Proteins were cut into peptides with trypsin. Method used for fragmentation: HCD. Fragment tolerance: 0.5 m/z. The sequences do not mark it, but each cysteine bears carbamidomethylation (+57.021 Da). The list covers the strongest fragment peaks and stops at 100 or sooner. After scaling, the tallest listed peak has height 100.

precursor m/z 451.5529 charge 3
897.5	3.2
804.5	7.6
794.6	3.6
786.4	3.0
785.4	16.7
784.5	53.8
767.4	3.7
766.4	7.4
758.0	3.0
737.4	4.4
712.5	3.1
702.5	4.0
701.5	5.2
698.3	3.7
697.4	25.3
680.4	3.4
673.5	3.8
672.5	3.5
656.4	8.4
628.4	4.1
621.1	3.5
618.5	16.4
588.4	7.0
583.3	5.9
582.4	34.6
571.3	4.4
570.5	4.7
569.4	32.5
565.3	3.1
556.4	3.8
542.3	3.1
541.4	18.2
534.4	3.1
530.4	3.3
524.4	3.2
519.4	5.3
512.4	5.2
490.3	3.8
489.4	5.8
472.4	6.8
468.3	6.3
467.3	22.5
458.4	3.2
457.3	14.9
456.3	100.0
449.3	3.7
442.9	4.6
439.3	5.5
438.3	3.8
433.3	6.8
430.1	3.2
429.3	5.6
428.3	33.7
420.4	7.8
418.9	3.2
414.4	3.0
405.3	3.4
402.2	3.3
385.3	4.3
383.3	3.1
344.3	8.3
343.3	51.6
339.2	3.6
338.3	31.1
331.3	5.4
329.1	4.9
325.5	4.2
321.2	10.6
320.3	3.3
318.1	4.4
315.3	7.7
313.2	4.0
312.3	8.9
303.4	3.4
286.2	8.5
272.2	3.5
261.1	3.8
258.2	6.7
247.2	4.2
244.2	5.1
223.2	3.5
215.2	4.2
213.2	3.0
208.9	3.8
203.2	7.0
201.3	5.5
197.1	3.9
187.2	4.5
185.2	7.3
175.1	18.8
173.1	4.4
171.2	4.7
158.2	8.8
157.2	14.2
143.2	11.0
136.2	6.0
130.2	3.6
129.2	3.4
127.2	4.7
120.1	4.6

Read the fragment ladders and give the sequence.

With a charge of 3+, the precursor at m/z 451.5529 amounts to 1351.637 Da as a neutral molecule.

y ladder (C-terminus first), start = water + proton (19.018):
y1 175.1: +156.1 = R
y2 338.3: +163.2 = Y
y3 467.3: +129.0 = E
y4 582.4: +115.1 = D
y5 697.4: +115.0 = D
y6 784.5: +87.1 = S
y7 897.5: +113.0 = L/I
Step from the final y ion to the whole peptide (MH+): 455.1 = a gap of unknown composition

b ions read from the N-terminal end; the starting point is a proton (1.007):
b? 343.3: +342.3 = a gap that could be R + W
b? 456.3: +113.0 = L/I
b? 569.4: +113.1 = L/I
b? 656.4: +87.0 = S

Sequence with mass gaps: [342.3]LLSDDEYR. I and L are not distinguished.

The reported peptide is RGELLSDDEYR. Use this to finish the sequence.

The gap of 342.3 is RGE, calculated 342.165.
Whole peptide: calculated 1351.637 Da, measured 1351.637.

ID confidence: 99%
Labelled peaks:
175.1	y1+
338.3	y2+
467.3	y3+
582.4	y4+
697.4	y5+
784.5	y6+
897.5	y7+
343.3	b3+
456.3	b4+
569.4	b5+
656.4	b6+
157.2	y1-H2O+
321.2	y2-NH3+
129.2	a1+
428.3	a4+
541.4	a5+
136.2	imm. Y
457.3	b4+ iso1
468.3	y3+ iso1
583.3	y4+ iso1
698.3	y5+ iso1
785.4	y6+ iso1